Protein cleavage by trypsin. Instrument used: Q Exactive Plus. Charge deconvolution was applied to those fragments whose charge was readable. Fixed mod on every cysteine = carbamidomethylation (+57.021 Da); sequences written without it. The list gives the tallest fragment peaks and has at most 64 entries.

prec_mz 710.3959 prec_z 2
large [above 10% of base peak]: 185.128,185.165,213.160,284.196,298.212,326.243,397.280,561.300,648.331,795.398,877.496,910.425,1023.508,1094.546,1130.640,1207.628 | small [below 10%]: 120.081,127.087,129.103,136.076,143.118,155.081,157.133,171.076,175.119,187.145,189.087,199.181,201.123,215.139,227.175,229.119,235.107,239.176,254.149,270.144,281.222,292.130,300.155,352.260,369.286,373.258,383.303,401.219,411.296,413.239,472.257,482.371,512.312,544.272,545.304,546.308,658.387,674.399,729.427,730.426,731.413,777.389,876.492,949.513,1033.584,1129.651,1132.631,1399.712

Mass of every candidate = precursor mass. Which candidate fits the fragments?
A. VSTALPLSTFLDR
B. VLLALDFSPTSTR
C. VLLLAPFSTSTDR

B, which is VLLALDFSPTSTR. Matches (b and y ions) = 3 for A, 11 for B and 7 for C.

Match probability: 99%
Assignments: [(175.119, "y1"), (561.300, "y5"), (648.331, "y6"), (795.398, "y7"), (910.425, "y8"), (1023.508, "y9"), (1094.546, "y10"), (1207.628, "y11"), (213.160, "b2"), (326.243, "b3"), (397.280, "b4"), (544.272, "y5-NH3"), (777.389, "y7-H2O"), (185.165, "a2"), (369.286, "a4"), (157.133, "internal LA-CO"), (171.076, "internal TS-H2O"), (185.128, "internal LA"), (189.087, "internal TS"), (199.181, "internal LL-CO"), (201.123, "internal LD-CO"), (227.175, "internal LL"), (229.119, "internal LD"), (235.107, "internal FS"), (298.212, "internal LLA"), (300.155, "internal ALD"), (411.296, "internal LLAL"), (413.239, "internal LALD"), (120.081, "imm F")]